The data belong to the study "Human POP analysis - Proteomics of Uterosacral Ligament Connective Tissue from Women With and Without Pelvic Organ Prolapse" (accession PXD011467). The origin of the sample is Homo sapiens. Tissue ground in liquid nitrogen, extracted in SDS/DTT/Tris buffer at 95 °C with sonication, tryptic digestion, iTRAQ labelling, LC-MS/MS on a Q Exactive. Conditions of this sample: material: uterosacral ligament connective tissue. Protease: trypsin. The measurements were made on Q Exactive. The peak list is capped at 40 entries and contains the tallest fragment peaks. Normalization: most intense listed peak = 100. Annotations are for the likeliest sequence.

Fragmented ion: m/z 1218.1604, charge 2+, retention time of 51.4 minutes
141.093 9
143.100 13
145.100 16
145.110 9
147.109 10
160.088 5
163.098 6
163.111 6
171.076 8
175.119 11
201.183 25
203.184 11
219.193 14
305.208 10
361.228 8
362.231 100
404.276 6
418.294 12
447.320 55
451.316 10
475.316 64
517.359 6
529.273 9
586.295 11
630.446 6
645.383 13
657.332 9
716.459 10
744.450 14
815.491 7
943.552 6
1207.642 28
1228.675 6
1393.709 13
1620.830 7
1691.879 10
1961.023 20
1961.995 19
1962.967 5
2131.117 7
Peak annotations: 171.08 int P(ox)G, 175.12 y1, 362.23 b1, 447.32 a2, 475.32 b2, 529.27 y5, 586.30 y6, 645.38 b4, 657.33 y7, 716.46 a5, 744.45 b5, 815.49 b6, 943.55 b8, 1207.64 y13, 1228.68 b11, 1393.71 y15, 1620.83 y18, 1691.88 y19, 1961.02 y22
Suggested sequence: (itraq8)-GLP(ox)GVAGAVGEP(ox)GPLGIAGP(ox)P(ox)GAR (70%)
Observed mass: 2434.306 Da